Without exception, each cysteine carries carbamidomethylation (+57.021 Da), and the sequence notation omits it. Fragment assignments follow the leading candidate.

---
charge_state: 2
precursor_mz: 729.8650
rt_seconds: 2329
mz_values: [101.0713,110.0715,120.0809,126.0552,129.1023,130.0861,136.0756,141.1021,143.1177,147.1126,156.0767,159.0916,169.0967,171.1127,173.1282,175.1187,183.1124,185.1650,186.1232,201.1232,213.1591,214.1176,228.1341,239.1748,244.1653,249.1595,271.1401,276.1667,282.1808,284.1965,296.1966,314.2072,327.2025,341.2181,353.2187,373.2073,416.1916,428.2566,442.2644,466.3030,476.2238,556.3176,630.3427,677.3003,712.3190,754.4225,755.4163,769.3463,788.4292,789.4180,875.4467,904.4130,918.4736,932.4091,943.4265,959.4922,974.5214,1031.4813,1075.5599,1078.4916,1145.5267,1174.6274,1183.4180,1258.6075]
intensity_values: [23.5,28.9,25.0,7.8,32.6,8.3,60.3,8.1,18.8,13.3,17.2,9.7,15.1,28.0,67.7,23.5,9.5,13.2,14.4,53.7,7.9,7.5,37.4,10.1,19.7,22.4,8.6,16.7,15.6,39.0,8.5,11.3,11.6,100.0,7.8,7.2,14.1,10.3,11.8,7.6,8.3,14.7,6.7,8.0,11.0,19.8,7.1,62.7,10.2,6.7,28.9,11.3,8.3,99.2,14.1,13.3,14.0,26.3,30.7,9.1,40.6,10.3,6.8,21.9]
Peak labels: y1 +R at 175.1187; y2 +T at 276.1667; y6 at 712.3190; y7 +G at 769.3463; y8 +Y at 932.4091; y9 +V at 1031.4813; y10 +N at 1145.5267; y11 +L at 1258.6075; b2 +TV at 201.1232; b3 +L at 314.2072; b2-18 at 183.1124; b3-18 at 296.1966; a2 at 173.1282; internal VLN at 327.2025; imm. Y at 136.0756
Best candidate: TVLNVYGGYSETR
Certainty: 99%
Mods: none; Molecular formula: C64H99N17O22; Calculated monoisotopic mass: 1457.7151 Da; Precursor mass error: +0.3 ppm; Backbone bonds with an ion: 8 of 12; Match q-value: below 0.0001; Measured neutral mass: 1457.715 Da

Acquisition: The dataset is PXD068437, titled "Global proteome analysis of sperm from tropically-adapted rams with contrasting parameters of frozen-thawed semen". This sample is of Ovis aries origin. Recorded for this sample: strain: hair sheep. The proteins underwent trypsin digestion. The mass spectrometer was Q Exactive Plus.